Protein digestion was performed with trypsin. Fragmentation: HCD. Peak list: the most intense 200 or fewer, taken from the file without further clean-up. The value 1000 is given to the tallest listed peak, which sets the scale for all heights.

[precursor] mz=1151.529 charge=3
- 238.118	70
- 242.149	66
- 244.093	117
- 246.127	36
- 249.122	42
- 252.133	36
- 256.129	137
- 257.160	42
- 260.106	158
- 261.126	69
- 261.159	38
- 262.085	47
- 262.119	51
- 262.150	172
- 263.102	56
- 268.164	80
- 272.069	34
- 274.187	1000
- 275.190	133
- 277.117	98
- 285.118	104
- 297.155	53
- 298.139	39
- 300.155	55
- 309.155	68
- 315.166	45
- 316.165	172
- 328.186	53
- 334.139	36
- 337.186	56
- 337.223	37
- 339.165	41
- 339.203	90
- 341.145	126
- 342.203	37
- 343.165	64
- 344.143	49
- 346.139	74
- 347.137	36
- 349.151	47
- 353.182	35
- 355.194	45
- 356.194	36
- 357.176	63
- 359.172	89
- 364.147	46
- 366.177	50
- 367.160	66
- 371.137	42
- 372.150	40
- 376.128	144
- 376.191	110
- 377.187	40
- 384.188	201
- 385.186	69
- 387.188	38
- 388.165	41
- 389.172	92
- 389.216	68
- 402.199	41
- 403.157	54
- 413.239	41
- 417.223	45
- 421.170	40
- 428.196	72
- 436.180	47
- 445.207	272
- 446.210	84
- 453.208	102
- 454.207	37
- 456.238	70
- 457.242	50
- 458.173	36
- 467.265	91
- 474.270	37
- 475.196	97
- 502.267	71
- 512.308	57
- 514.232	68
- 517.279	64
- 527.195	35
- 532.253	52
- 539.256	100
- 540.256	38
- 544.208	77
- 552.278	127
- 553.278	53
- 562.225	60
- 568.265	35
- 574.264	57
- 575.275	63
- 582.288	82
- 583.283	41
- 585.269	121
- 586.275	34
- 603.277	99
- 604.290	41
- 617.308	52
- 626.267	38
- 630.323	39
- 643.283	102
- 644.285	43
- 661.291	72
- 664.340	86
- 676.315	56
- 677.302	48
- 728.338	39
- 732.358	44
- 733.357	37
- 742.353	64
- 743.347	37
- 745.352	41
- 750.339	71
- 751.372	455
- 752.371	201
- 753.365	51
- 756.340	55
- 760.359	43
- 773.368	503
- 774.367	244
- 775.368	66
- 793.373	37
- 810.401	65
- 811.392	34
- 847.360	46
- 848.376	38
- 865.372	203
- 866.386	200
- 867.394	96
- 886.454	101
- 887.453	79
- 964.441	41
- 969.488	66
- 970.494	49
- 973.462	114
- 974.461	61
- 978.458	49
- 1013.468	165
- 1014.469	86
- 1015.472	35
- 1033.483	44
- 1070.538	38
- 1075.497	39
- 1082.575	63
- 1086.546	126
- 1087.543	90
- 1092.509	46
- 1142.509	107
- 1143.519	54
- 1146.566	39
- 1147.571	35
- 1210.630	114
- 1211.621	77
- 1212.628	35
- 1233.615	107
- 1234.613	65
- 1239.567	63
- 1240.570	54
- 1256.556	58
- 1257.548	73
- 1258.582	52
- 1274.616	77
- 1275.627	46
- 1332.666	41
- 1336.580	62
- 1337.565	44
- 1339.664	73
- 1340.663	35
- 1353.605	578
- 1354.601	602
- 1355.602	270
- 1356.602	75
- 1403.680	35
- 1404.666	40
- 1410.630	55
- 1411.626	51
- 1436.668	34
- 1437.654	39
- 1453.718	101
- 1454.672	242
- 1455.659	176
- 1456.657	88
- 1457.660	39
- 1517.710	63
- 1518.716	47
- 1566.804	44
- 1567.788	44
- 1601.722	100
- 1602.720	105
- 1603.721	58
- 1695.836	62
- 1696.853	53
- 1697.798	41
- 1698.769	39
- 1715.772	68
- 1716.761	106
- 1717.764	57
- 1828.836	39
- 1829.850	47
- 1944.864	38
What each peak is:
256.129: b3-H2O
257.160: y2-NH3
268.164: internal VPA
274.187: y2
275.190: y2 isotope
297.155: internal VSQ-H2O
315.166: internal VSQ
316.165: internal PAF
334.139: internal AFD
341.145: internal PNE
346.139: internal FES-H2O
359.172: internal C[+57.0215]VV
364.147: internal FES
376.128: internal SQC[+57.0215]
376.191: y6++
384.188: b4-H2O
388.165: internal QC[+57.0215]V
389.216: y3
402.199: b4
421.170: internal SAFD
445.207: internal PAFE
446.210: internal PAFE isotope
475.196: internal VSQC[+57.0215]
517.279: y4
544.208: b5-H2O
562.225: b5
603.277: internal PAFESA
643.283: b6-H2O
644.285: b6-H2O isotope
661.291: b6
664.340: y5
677.302: y11++
742.353: b7-H2O
743.347: b7-NH3
751.372: y6
752.371: y6 isotope
760.359: b7
848.376: y7-H2O
866.386: y7
867.394: y7 isotope
1013.468: y8
1014.469: y8 isotope
1015.472: y8 2nd isotope
1142.509: y9
1143.519: y9 isotope
1256.556: y10
1257.548: y10 isotope
1336.580: y11-NH3
1353.605: y11
1354.601: y11 isotope
1355.602: y11 2nd isotope
1356.602: y11 3rd isotope
1454.672: y12
1601.722: y13
1602.720: y13 isotope
1603.721: y13 2nd isotope
1715.772: y14
1716.761: y14 isotope
1717.764: y14 2nd isotope
1828.836: y15
1829.850: y15 isotope
Possible identities:
1) SVSQC[+57.0215]VVPAFESAFDLNFTPNEFDSFQDVR | confident
PTMs: carbamidomethylation on C5 | Elemental formula: C154H222N38O51S | Calculated mass: 3451.5667 Da